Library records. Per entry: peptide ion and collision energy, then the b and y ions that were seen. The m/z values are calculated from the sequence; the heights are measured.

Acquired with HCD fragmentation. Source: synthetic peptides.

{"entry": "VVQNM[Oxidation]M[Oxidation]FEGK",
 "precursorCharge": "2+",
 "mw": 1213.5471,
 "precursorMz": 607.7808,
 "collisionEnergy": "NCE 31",
 "mz": [147.113,199.144,204.134,327.203,333.177,387.662,441.246,444.683,480.245,508.712,558.247,588.281,627.281,735.316,774.316,888.359,1011.427,1016.418,1115.486],
 "intensity": [11.7,79.2,85.5,22.6,26.4,5.9,4.9,2.6,33.9,55.1,30.9,5.5,32.8,1.5,28.4,100.0,1.8,93.2,9.7],
 "assignment": ["y1","b2","y2","b3","y3","y6++","b4","y7++","y4","y8++","y9++","b5","y5","b6","y6","y7","b8","y8","y9"]}

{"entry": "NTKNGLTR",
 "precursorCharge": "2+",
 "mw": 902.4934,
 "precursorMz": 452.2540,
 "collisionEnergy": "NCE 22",
 "mz": [175.119,216.098,344.193,344.709,395.233,446.272,458.236,560.315,688.410,789.458],
 "intensity": [5.2,30.3,10.9,65.1,75.3,24.5,16.4,100.0,64.6,4.0],
 "assignment": ["y1","b2","b3","y6++","y7++","y4","b4","y5","y6","y7"]}

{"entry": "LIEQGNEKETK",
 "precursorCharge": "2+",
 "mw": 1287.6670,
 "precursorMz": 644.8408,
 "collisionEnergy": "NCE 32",
 "mz": [147.113,227.175,248.160,356.218,467.235,505.298,531.757,588.299,805.405,933.464,1062.506],
 "intensity": [17.8,63.6,17.7,16.4,14.4,13.2,44.6,41.9,48.6,18.9,100.0],
 "assignment": ["y1","b2","y2","b3","y8++","y4","y9++","y10++","y7","y8","y9"]}

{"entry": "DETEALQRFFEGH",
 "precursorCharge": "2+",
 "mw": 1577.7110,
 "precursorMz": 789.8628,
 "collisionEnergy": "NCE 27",
 "mz": [156.077,213.098,245.077,342.141,346.124,472.228,475.167,489.209,517.264,545.762,546.204,552.783,617.304,619.296,636.278,659.288,667.828,712.328,732.349,787.347,792.379,920.437,943.448,1033.521,1090.516,1104.558,1233.601,1237.585,1334.649,1366.627,1423.649],
 "intensity": [100.0,92.2,25.7,39.2,14.4,1.8,13.5,19.7,3.9,1.9,19.4,21.9,12.5,1.4,14.3,10.7,56.0,2.5,34.9,3.5,25.1,35.1,13.4,25.3,14.2,22.6,10.0,22.6,4.5,30.4,26.9],
 "assignment": ["y1","y2","b2","y3","b3","b8++","b4","y4","y8++","b9++","b5","y9++","y10++","b10++","y5","b6","y11++","b12++","y12++","b7","y6","y7","b8","y8","b9","y9","y10","b10","y11","b11","b12"]}

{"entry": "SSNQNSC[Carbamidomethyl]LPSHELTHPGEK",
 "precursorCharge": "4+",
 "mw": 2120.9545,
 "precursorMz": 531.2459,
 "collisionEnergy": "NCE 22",
 "mz": [175.071,411.207,417.173,430.230,448.902,502.245,524.265,531.256,569.270,611.956,616.307,649.971,668.336,672.849,678.981,752.864,778.278,796.380,853.402],
 "intensity": [1.8,1.6,0.4,0.9,0.8,1.1,0.3,100.0,3.5,2.3,8.5,4.9,1.0,3.9,0.3,1.3,0.4,0.9,0.5],
 "assignment": ["b2","y11+++","b4","y4","y12+++","y13+++","y9++","y14+++","y15+++","y16+++","y11++","y17+++","y6","y12++","y18+++","y13++","b7","y14++","y15++"]}

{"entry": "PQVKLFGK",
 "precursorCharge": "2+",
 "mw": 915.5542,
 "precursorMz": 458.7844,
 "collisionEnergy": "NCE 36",
 "mz": [147.113,204.134,226.119,227.145,325.187,351.203,453.282,464.287,566.366,592.382,691.450,713.434,819.509],
 "intensity": [29.6,62.6,100.0,1.3,24.9,73.5,11.0,49.2,6.3,34.8,42.8,3.4,19.2],
 "assignment": ["y1","y2","b2","b4++","b3","y3","b4","y4","b5","y5","y6","b6","y7"]}

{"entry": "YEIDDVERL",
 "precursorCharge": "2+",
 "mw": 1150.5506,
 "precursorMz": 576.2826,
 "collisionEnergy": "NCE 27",
 "mz": [132.102,288.203,293.113,406.197,417.246,430.230,494.751,510.735,516.314,521.224,631.341,636.251,746.368,859.452,988.495,1020.463],
 "intensity": [0.7,3.7,67.3,4.3,7.1,4.2,0.3,1.6,8.9,2.0,17.2,1.0,55.8,100.0,17.3,0.8],
 "assignment": ["y1","y2","b2","b3","y3","y7++","y8++","b8++","y4","b4","y5","b5","y6","y7","y8","b8"]}

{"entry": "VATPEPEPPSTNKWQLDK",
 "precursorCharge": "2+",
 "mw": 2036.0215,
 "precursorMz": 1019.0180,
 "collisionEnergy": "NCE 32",
 "mz": [147.113,171.113,262.140,272.160,369.213,375.224,498.256,503.282,560.293,595.309,608.820,657.346,689.362,721.867,724.351,770.394,817.457,821.404,834.915,883.441,931.500,933.965,969.484,1032.547,1119.579,1216.632,1313.685,1442.727,1534.754,1539.780,1662.812,1668.823,1765.875],
 "intensity": [4.4,19.8,8.9,14.2,1.9,10.7,8.6,6.3,0.9,0.8,4.6,100.0,7.9,1.5,5.2,33.7,3.5,0.4,2.5,28.4,2.9,9.3,0.9,2.5,5.0,9.8,63.5,2.8,0.8,24.6,0.6,1.9,4.9],
 "assignment": ["y1","b2","y2","b3","b4","y3","b5","y4","y9++","b6","y10++","y11++","y5","y12++","b7","y13++","y6","b8","y14++","y15++","y7","y16++","y17++","y8","y9","y10","y11","y12","b14","y13","b15","y14","y15"]}

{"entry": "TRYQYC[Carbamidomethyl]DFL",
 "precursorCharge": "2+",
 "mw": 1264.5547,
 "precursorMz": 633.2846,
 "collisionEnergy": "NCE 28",
 "mz": [132.102,258.156,279.170,494.203,549.278,712.341,872.372,987.399,1134.467],
 "intensity": [12.7,6.3,17.0,4.7,29.0,26.9,12.1,100.0,25.6],
 "assignment": ["y1","b2","y2","b7++","b4","b5","b6","b7","b8"]}

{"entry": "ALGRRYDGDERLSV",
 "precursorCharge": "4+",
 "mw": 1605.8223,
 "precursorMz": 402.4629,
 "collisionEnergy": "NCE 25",
 "mz": [118.086,185.128,205.118,318.202,416.725,430.550,445.236,468.244,474.303,474.908,497.255,502.749,512.602,567.270,603.346,645.321,701.863],
 "intensity": [7.3,0.6,3.7,0.4,6.4,41.7,1.5,16.1,1.3,4.0,100.0,18.9,3.8,1.8,1.1,0.9,0.4],
 "assignment": ["y1","b2","y2","y3","b7++","b11+++","b8++","b12+++","y4","y12+++","b13+++","b9++","y13+++","b10++","y5","b11++","b12++"]}

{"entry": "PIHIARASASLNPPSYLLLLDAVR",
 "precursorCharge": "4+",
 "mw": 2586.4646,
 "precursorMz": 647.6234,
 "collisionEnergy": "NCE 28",
 "mz": [175.119,211.144,274.187,343.713,345.224,348.203,400.255,411.235,443.586,460.251,461.287,475.937,502.785,504.948,559.302,559.327,573.336,596.997,616.349,634.691,664.875,672.386,678.898,686.420,688.425,713.402,748.423,756.918,799.504,838.449,894.991,912.588,917.532,951.533,1075.651,1117.648,1162.683,1231.691,1259.736],
 "intensity": [11.7,5.8,7.6,2.6,22.9,2.9,3.0,2.1,4.1,58.9,3.9,2.8,6.5,4.3,6.3,3.2,100.0,5.5,93.0,2.5,12.2,2.4,27.4,88.5,9.8,5.8,29.8,19.5,54.7,32.1,49.8,8.8,5.9,18.2,3.7,8.2,4.3,35.5,5.2],
 "assignment": ["y1","b2","y2","y6++","y3","b3","y7++","b12+++","b13+++","y4","b4","b14+++","b10++","b15+++","b16+++","b11++","y5","b17+++","b12++","b18+++","b13++","b19+++","y12++","y6","b6","b14++","b21+++","b15++","y7","b16++","b17++","y8","b9","b18++","y9","b11","y10","b12","y11"]}

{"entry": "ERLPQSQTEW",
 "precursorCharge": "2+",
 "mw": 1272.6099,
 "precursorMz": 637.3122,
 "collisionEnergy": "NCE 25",
 "mz": [205.097,286.151,334.140,356.193,399.235,420.222,435.187,470.746,496.288,535.267,563.246,624.346,650.278,711.378,778.337,839.437,875.389,940.485,988.473,1069.527],
 "intensity": [56.7,10.2,8.9,1.1,17.2,4.7,11.4,15.8,1.3,15.6,2.8,31.7,5.5,10.9,0.8,39.7,12.5,32.5,8.9,100.0],
 "assignment": ["y1","b2","y2","b6++","b3","b7++","y3","b8++","b4","b9++","y4","b5","y5","b6","y6","b7","y7","b8","y8","b9"]}